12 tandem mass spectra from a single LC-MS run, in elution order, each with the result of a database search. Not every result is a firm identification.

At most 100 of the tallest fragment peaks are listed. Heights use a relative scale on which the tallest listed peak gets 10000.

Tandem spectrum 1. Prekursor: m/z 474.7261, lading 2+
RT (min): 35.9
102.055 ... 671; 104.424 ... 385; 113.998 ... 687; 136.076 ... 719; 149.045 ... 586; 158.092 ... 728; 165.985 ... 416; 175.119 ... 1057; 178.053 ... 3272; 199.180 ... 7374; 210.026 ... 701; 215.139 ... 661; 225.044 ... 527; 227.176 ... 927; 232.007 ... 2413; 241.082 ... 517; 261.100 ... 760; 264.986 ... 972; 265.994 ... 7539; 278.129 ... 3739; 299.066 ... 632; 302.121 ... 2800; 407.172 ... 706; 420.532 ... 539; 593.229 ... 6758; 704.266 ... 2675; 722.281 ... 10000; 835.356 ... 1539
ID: LLEGEECR
Match confidence: 90%
Assignments:
ion	m/z
immonium E	102.055
y1-NH3	158.092
y1	175.119
a2	199.180
b2	227.176
y2-NH3	261.100
y2	278.129
y3	407.172
y5	593.229
y6-H2O	704.266
y6	722.281
y7	835.356

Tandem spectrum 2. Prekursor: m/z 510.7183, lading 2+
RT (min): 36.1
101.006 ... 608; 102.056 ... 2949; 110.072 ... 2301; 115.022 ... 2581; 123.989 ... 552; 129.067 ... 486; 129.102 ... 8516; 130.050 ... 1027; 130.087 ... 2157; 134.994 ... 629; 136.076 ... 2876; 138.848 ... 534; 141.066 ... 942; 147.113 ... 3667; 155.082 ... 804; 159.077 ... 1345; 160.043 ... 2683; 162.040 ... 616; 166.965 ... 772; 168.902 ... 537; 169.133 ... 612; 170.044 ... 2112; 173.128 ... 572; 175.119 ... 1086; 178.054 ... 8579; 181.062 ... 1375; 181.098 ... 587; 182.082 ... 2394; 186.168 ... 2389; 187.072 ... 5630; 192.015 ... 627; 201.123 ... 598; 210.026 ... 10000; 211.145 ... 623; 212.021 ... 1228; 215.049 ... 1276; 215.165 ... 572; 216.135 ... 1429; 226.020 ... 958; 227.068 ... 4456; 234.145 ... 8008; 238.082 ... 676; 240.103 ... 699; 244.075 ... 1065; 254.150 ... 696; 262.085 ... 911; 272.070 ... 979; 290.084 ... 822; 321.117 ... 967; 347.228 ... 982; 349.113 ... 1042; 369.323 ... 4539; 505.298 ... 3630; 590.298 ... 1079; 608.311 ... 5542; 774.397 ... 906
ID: [-17.0265]-QDGECGTLSK
Match confidence: 90%
Assignments:
ion	m/z
immonium E	102.056
y1-H2O	129.102
y1-NH3	130.087
y1	147.113
y2-H2O	216.135
b2	227.068
y2	234.145
CGT-H2O internal	244.075
CGT internal	262.085
GEC-H2O internal	272.070
GEC internal	290.084
y3	347.228
y5	505.298
y6-H2O	590.298
y6	608.311

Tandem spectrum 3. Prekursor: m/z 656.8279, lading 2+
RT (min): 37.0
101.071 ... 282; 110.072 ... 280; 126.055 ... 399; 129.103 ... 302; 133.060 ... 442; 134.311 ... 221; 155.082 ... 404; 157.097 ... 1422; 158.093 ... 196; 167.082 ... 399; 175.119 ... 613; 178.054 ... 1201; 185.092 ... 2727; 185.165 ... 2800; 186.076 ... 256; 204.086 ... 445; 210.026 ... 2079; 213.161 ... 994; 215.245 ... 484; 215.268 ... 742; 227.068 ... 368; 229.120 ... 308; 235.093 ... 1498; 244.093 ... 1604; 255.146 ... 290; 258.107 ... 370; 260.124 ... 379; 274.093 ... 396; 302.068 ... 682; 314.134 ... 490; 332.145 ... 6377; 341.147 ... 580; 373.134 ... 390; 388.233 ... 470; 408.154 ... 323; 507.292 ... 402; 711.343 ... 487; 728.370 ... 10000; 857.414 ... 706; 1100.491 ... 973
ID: VLDQEPNEVNR
Match confidence: 85%
Assignments:
ion	m/z
immonium Q	101.071
y1-NH3	158.093
y1	175.119
a2	185.165
b2	213.161
EPN internal	341.147
DQE internal	373.134
y3	388.233
y6-NH3	711.343
y6	728.370
y7	857.414
y9	1100.491

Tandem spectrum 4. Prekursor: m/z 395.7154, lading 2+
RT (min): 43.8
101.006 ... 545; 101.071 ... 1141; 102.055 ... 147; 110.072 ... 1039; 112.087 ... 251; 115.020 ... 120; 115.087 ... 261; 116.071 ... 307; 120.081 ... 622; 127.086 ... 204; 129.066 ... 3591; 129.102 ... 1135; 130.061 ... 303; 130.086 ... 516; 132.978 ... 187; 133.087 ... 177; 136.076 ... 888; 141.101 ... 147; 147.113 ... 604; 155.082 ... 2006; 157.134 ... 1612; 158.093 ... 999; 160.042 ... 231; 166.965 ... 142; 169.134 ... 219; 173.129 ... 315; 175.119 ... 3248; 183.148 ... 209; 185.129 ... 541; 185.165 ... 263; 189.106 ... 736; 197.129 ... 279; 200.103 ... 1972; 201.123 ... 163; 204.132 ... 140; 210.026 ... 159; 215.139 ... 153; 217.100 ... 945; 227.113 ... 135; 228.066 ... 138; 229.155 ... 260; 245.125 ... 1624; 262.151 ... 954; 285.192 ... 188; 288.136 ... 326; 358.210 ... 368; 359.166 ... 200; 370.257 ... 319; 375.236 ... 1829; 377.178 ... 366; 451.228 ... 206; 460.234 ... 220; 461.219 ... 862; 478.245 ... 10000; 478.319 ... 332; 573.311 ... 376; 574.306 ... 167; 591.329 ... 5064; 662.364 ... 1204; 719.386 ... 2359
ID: AGALCLSR
Match confidence: 90%
Assignments:
ion	m/z
a2	101.071
immonium R-NH3	112.087
b2	129.066
AL-CO internal	157.134
y1-NH3	158.093
LS-CO internal	173.129
y1	175.119
AL internal	185.129
LC-CO internal	189.106
b3	200.103
LS internal	201.123
LC internal	217.100
y2-NH3	245.125
y2	262.151
ALC internal	288.136
y3-NH3	358.210
y3	375.236
y4-H2O	460.234
y4-NH3	461.219
y4	478.245
y5-NH3	574.306
y5	591.329
y6	662.364
y7	719.386

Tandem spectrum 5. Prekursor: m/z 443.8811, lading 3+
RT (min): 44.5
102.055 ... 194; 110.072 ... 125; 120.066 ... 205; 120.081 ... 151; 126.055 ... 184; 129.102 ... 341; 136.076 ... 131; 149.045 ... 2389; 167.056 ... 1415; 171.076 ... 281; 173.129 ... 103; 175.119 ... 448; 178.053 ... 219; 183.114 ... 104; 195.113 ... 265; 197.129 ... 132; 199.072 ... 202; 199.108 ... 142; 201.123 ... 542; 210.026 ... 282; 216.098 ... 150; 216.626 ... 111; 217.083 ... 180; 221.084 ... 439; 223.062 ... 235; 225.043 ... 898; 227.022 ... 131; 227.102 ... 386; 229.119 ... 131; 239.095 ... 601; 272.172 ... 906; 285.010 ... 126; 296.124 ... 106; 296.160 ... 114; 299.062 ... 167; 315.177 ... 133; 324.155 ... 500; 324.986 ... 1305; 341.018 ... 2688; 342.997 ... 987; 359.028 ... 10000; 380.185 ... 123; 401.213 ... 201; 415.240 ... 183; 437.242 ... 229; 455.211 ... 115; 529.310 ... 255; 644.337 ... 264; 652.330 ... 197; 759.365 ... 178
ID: NDLDLDDKEPR
Match confidence: 90%
Assignments:
ion	m/z
immonium E	102.055
y1	175.119
y2	272.172
y6++	380.185
y3	401.213
y4	529.310
y5	644.337
y6	759.365

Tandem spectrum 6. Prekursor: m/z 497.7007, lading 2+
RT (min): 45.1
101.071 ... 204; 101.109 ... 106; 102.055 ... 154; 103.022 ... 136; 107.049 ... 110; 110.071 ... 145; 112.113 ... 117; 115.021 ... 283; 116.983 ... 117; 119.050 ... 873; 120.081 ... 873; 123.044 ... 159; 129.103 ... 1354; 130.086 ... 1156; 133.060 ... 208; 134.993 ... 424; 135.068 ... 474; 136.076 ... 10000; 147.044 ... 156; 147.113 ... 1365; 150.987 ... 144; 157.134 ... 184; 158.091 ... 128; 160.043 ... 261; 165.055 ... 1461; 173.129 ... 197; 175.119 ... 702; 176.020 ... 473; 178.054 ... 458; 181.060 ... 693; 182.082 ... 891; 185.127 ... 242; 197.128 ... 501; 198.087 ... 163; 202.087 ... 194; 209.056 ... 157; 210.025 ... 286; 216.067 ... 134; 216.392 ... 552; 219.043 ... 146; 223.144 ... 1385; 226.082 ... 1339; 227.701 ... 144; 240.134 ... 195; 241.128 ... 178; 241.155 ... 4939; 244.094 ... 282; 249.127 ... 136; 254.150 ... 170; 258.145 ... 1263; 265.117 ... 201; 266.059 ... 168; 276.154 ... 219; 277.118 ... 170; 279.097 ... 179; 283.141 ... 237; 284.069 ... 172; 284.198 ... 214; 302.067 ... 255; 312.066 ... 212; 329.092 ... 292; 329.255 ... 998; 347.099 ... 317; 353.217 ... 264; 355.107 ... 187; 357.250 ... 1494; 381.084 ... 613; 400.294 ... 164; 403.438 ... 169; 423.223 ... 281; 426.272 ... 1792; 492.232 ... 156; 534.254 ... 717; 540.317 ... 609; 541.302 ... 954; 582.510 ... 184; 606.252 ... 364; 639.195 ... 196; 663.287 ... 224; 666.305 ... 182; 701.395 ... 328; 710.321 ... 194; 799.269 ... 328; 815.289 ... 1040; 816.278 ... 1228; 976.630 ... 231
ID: [-17.0265]-QNCDQFEK
Match confidence: 90%
Assignments:
ion	m/z
immonium Q	101.071
immonium E	102.055
immonium F	120.081
y1-H2O	129.103
y1-NH3	130.086
y1	147.113
a2	198.087
b2-NH3	209.056
b2	226.082
y2-H2O	258.145
y2	276.154
b3-NH3	312.066
b3	329.092
y3	423.223
y4-NH3	534.254
y5	666.305

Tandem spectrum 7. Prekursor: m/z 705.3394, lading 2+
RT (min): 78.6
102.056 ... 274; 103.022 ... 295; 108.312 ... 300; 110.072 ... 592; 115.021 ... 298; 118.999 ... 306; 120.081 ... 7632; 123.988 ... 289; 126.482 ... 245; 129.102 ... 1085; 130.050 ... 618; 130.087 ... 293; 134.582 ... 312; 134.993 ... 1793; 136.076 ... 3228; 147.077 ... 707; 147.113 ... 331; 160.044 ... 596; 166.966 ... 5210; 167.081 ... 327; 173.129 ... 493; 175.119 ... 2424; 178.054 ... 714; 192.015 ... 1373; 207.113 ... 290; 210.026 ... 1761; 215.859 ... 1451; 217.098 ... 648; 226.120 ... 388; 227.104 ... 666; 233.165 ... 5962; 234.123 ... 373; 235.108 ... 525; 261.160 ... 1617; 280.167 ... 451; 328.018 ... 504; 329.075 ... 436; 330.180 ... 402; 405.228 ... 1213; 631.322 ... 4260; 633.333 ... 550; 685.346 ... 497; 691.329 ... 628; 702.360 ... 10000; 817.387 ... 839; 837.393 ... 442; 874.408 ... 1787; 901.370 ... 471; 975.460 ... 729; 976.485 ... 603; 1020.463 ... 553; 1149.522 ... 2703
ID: LFSSTGDAPEMVR
Match confidence: 99%
Assignments:
ion	m/z
immonium E	102.056
immonium F	120.081
y1	175.119
FS-CO internal	207.113
FS-H2O internal	217.098
PE internal	227.104
a2	233.165
FS internal	235.108
b2	261.160
b3-H2O	330.180
y3	405.228
y5	631.322
y6	702.360
y7	817.387
y8	874.408
y9	975.460
y11	1149.522

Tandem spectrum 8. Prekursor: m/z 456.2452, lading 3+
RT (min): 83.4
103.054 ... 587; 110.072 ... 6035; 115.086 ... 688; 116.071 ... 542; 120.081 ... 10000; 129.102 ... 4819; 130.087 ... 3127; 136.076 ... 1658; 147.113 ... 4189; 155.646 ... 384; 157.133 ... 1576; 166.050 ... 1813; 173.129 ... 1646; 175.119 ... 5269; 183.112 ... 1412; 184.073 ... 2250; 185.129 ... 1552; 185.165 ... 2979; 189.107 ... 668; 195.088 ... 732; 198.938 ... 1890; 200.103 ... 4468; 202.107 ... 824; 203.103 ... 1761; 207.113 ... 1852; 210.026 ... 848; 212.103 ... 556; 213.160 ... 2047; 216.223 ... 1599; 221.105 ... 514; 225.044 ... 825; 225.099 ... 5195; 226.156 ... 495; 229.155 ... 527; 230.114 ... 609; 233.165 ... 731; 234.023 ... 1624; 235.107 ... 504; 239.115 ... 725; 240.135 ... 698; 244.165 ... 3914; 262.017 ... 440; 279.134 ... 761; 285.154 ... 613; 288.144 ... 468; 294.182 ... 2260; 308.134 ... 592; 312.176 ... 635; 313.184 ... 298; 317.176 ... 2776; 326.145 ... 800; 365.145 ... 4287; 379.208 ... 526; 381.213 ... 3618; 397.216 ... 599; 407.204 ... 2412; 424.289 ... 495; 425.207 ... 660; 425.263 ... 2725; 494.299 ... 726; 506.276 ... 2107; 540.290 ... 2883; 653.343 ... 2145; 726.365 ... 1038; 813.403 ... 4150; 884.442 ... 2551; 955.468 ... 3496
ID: AQVLAASWDLHR
Match confidence: 99%
Assignments:
ion	m/z
immonium H	110.072
y1	175.119
b2	200.103
AAS-H2O internal	212.103
AAS internal	230.114
y2	312.176
y6++	407.204
y3	425.263
y4	540.290
y5	726.365
y6	813.403
y7	884.442
y8	955.468

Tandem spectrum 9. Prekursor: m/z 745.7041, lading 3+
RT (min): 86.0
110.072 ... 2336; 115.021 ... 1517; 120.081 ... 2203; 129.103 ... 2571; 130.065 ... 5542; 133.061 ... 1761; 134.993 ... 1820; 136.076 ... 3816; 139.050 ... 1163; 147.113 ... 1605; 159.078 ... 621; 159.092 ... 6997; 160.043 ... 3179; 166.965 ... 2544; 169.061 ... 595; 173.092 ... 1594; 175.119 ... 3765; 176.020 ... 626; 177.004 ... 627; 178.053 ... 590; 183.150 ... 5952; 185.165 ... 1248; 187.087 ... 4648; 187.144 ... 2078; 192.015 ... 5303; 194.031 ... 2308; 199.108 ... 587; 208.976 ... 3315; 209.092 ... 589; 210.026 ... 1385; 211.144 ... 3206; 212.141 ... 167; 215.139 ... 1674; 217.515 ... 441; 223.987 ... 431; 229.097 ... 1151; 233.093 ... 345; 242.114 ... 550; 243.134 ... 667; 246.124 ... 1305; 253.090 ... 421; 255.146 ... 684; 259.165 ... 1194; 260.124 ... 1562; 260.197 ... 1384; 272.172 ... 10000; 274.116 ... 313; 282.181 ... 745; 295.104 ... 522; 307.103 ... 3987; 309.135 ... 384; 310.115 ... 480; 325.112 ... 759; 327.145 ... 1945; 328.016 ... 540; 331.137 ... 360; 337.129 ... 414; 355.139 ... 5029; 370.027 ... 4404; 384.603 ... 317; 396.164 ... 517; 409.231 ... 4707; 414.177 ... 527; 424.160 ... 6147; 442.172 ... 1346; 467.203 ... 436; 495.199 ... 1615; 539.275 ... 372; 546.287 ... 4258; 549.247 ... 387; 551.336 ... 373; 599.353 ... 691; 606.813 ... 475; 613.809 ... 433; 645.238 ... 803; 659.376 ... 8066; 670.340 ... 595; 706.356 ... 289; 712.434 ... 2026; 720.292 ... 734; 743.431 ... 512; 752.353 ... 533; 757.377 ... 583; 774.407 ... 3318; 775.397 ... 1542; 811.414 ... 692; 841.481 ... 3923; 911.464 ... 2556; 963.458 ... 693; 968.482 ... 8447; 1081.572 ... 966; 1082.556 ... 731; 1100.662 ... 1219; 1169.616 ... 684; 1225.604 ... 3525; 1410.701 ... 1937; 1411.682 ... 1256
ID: unknown

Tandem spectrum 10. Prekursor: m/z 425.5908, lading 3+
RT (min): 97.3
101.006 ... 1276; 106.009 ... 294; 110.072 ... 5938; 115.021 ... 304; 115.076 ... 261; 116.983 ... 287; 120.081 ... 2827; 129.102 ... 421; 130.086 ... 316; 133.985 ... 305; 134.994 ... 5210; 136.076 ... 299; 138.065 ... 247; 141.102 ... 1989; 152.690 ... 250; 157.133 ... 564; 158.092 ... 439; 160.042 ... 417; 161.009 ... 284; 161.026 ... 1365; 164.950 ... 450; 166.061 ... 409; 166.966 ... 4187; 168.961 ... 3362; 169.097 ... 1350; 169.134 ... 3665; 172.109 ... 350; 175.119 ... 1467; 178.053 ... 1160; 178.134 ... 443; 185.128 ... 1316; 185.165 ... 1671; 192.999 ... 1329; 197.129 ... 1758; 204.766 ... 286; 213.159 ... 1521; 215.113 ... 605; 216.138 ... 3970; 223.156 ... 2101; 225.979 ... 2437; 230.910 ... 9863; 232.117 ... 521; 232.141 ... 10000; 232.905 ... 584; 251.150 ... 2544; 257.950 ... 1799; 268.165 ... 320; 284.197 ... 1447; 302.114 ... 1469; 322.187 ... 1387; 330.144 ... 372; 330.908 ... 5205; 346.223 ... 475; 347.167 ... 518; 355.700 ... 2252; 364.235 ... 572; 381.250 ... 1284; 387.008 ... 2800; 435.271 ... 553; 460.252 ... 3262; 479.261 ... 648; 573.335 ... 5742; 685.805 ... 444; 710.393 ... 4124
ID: APVIAIHIIDGR
Match confidence: 99%
Assignments:
ion	m/z
immonium H	110.072
a2	141.102
y1-NH3	158.092
b2	169.097
y1	175.119
y2-NH3	215.113
y2	232.141
b3	268.165
VIA internal	284.197
AIH internal	322.187
y3-NH3	330.144
y3	347.167
y6++	355.700
IHI internal	364.235
b4	381.250
IAIH internal	435.271
y4	460.252
HIID internal	479.261
y5	573.335
y6	710.393

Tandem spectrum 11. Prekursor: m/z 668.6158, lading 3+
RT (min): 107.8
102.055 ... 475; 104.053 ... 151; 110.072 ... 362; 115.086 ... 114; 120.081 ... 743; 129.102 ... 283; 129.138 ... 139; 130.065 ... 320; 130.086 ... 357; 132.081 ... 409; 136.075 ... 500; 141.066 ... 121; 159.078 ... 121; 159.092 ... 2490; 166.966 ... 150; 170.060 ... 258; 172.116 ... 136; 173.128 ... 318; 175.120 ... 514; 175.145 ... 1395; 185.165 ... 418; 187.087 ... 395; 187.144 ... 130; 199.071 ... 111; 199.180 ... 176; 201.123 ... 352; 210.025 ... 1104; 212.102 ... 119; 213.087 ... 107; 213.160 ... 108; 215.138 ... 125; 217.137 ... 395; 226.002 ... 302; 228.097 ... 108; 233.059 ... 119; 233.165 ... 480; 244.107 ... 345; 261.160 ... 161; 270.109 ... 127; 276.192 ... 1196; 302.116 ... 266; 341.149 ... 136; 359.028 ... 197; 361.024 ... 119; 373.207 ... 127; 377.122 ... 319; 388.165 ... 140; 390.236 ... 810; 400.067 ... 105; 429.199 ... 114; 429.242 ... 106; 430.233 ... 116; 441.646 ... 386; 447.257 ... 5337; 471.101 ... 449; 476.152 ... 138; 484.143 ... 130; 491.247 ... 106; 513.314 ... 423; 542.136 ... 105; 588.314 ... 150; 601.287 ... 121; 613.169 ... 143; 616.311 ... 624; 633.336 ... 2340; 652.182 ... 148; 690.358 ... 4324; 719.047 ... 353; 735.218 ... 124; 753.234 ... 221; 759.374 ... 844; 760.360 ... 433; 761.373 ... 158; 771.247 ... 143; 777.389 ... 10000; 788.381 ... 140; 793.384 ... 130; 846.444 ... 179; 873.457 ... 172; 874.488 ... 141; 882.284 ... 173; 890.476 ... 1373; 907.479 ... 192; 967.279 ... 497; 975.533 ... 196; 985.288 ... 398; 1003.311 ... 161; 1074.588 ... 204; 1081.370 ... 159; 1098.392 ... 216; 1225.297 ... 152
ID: no reliable match

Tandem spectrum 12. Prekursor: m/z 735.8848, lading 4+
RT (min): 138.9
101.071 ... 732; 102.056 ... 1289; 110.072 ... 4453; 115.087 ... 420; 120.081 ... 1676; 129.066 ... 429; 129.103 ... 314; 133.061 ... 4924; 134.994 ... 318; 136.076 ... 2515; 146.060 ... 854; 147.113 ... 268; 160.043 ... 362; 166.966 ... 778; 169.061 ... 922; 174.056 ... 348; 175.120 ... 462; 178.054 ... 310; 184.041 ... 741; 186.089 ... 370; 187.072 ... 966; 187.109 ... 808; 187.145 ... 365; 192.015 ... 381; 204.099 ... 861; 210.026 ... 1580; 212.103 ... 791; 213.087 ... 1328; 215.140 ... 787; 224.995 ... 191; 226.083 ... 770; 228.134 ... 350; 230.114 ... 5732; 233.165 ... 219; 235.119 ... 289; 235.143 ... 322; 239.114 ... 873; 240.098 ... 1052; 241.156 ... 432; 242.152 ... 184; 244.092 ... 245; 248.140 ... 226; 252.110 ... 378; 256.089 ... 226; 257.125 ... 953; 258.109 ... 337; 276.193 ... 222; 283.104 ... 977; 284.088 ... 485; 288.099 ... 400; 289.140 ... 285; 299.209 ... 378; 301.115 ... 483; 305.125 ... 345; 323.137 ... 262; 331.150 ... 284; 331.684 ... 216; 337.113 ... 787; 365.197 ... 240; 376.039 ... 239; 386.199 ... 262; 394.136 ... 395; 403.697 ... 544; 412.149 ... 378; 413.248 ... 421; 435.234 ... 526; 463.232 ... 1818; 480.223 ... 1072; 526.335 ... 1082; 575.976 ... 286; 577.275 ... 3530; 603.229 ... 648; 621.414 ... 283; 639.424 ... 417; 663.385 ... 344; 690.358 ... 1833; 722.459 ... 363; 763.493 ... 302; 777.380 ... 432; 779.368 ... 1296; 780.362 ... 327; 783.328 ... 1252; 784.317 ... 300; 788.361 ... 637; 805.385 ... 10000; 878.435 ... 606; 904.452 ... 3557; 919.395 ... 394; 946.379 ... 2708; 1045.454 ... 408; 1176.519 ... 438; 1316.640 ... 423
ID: not identified

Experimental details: The sample under study is from Ixodes scapularis. Extracellular vesicles secreted by ex vivo cultured salivary glands of partially fed adult female Ixodes scapularis were purified on a sucrose density gradient and their protein cargo was characterised by label-free proteomics. This is a descriptive cargo catalogue from two independent vesicle preparations, with no compared conditions. The sample: material: salivary gland extracellular vesicles; time: partially fed adult female, 24 hours ex vivo culture; medium: L15C300 vesicle-free medium; extract: sucrose gradient vesicle fraction. Digestion enzyme: trypsin. Acquired on Q Exactive HF.